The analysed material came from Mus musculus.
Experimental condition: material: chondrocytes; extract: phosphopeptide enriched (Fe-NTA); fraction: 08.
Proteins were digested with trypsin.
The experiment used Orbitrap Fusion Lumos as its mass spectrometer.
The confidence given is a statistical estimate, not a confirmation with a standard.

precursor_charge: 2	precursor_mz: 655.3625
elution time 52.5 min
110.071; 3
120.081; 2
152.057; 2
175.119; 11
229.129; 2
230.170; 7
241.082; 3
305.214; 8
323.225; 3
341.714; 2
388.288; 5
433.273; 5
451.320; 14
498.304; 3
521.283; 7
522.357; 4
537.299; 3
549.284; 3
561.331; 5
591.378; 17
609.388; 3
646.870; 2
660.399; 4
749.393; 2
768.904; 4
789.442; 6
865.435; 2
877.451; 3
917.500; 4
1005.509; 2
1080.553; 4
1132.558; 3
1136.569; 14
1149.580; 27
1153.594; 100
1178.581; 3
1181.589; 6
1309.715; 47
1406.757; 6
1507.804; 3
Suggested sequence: (+304.21)-QQVEQFAR, high, 90%
Modified residues: a TMTpro tag on the N-terminus | Elemental formula: C51[13C]7H93N15[15N]2O17 | Calculated mass: 1308.7111 Da | Precursor error: -0.5 ppm | Share of listed intensity explained: 30% | Bond coverage: 6 of 7 | Protein: Serine hydroxymethyltransferase, mitochondrial (Shmt2, Q9CZN7) | Residues: 487-494 | Precursor neutral mass: 1308.710 Da | Residues whose order the peaks leave open: F6-A7
Peak identities:
110.071; 3 <?>
120.081; 2 <immonium F>
152.057; 2 <?>
175.119; 11 <y1>
229.129; 2 <y2-NH3>
230.170; 7 <?>
241.082; 3 <?>
305.214; 8 <intact tag>
323.225; 3 <?>
341.714; 2 <?>
388.288; 5 <?>
433.273; 5 <b1>
451.320; 14 <?>
498.304; 3 <?>
521.283; 7 <y4>
522.357; 4 <?>
537.299; 3 <?>
549.284; 3 <?>
561.331; 5 <b2>
591.378; 17 <?>
609.388; 3 <?>
646.870; 2 <?>
660.399; 4 <b3>
749.393; 2 <y6>
768.904; 4 <?>
789.442; 6 <b4>
865.435; 2 <?>
877.451; 3 <y7>
917.500; 4 <b5>
1005.509; 2 <?>
1080.553; 4 <?>
1132.558; 3 <?>
1136.569; 14 <?>
1149.580; 27 <?>
1153.594; 100 <?>
1178.581; 3 <?>
1181.589; 6 <?>
1309.715; 47 <parent>
1406.757; 6 <?>
1507.804; 3 <?>